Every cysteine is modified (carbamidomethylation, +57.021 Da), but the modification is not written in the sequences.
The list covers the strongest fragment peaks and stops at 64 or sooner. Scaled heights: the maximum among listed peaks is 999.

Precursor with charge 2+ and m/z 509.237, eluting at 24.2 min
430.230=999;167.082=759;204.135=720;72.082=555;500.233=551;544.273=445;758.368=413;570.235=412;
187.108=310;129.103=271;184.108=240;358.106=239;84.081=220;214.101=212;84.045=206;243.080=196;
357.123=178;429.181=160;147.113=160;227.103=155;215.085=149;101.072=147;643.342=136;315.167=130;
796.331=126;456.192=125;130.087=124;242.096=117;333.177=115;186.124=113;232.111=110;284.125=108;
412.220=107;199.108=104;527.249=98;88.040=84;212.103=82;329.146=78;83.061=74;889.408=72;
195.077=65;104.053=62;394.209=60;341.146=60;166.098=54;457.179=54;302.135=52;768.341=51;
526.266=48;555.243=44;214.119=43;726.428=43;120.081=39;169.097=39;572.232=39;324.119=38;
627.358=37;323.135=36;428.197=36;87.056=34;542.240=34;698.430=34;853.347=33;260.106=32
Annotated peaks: 147.113 is y1 +K; 204.135 is y2 +G; 333.177 is y3 +E; 430.230 is y4 +P; 544.273 is y5 +N; 643.342 is y6 +V; 758.368 is y7 +D; 889.408 is y8 +M; 260.106 is b2 +QM; 129.103 is y1-H2O; 130.087 is y1-NH3; 186.124 is y2-H2O; 187.108 is y2-NH3; 315.167 is y3-H2O; 412.220 is y4-H2O; 526.266 is y5-H2O; 527.249 is y5-NH3; 242.096 is b2-H2O; 243.080 is b2-NH3; 357.123 is b3-H2O; 358.106 is b3-NH3; 456.192 is b4-H2O; 457.179 is b4-NH3; 570.235 is b5-H2O; 796.331 is b7-H2O; 853.347 is b8-H2O; 101.072 is a1; 232.111 is a2; 500.233 is prec-H2O^2; 184.108 is int(NP-CO); 199.108 is int(PE-CO); 212.103 is int(NP); 214.119 is int(VN); 227.103 is int(PE); 284.125 is int(PEG); 323.135 is int(NPE-H2O); 329.146 is int(DVN); 341.146 is int(NPE); 72.082 is immonium V; 84.045 is immonium E-H2O; 84.081 is immonium K-NH3; 87.056 is immonium N; 88.040 is immonium D; 104.053 is immonium M
Proposed peptide: QMDVNPEGK
Est. probability: 0.99
Formula: C41H68N12O16S | Calculated mass: 1016.4597 Da | Cleavages seen: 8 of 8

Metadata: Origin (species): Homo sapiens. The sample: material: cells; genotype: EGFR Y998A; extract: EGFR immunoprecipitate; method: AP-MS, Q Exactive. Fragmentation was carried out by HCD.